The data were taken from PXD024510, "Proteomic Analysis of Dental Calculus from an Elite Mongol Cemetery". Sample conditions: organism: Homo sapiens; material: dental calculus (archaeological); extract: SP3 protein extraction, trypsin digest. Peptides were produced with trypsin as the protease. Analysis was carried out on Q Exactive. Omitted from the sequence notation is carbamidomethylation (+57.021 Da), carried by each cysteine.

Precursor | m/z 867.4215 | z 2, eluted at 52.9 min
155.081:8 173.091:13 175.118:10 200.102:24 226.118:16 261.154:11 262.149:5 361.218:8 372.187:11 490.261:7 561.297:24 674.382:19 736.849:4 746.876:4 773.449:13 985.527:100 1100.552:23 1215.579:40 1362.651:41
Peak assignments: y1 +R 175.118, y2 +S 262.149, y3 +V 361.218, y4 +E 490.261, y5 +A 561.297, y6 +I 674.382, y7 +V 773.449, y9 +PD 985.527, y10 +D 1100.552, y11 +D 1215.579, y12 +F 1362.651, b2 +AT 173.091, b4 +AQ 372.187, y13-H2O(2+) 736.849, b2-H2O 155.081, b3-H2O 226.118, internal AQ 200.102
Leading candidate: ATAQFDDPDVIAEVSR (confidence 99%)
Mods: none; Molecular formula: C74H116N20O28; Precursor mass error: +1.0 ppm; Intensity explained: 96%; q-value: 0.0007; Observed mass: 1732.828 Da; Order not shown by the fragments: A1-T2, A3-Q4, P8-D9